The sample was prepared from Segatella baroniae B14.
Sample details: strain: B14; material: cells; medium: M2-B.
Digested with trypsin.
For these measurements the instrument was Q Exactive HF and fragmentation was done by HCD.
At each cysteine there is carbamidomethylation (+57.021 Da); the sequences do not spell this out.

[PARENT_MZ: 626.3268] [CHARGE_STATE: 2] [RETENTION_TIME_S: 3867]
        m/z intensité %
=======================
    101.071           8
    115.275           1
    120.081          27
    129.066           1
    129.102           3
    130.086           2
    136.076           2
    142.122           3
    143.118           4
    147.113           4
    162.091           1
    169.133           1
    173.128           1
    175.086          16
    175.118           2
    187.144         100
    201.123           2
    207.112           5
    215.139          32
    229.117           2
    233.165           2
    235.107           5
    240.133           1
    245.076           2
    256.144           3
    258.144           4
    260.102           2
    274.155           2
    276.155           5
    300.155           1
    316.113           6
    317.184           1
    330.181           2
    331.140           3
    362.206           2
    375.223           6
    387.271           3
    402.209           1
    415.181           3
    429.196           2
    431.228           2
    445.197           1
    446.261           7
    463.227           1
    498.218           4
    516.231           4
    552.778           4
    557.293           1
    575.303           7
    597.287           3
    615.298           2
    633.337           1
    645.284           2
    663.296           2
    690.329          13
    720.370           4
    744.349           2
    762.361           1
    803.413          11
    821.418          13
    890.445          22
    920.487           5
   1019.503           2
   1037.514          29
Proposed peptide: TLFSIDEAVEK (firm, 99%)
Mods: none
Formula: C56H90N12O20
Theoretical neutral mass: 1250.6394 Da
Precursor mass error: -0.3 ppm
Share of listed intensity explained: 74%
Cleavages seen: 9 of 10
Source protein: Ketol-acid reductoisomerase (ilvC, D8DZE6)
Residues: 79-89
Taxon: Segatella baroniae
Measured neutral mass: 1250.639 Da
Order taken from the database: T1-L2
Assigned peaks: 187.144: a_2; 215.139: b_2; 1037.514: y_9; 120.081: imm F; 890.445: y_8; 690.329: y_6; 803.413: y_7; 575.303: y_5; 446.261: y_4; 375.223: y_3; 316.113: int. DEA; 207.112: int. FS-CO; 235.107: int. FS; 276.155: y_2; 258.144: y_2-H2O; 147.113: y_1; 129.102: y_1-H2O; 415.181: int. DEAV; 201.123: int. SI; 362.206: b_3; 431.228: b_4-H2O; 1019.503: y_9-H2O; 429.196: int. IDEA; 229.117: int. ID; 245.076: int. DE; 130.086: y_1-NH3; 173.128: int. SI-CO; 300.155: int. EAV; 557.293: y_5-H2O; 402.209: y_7(2+)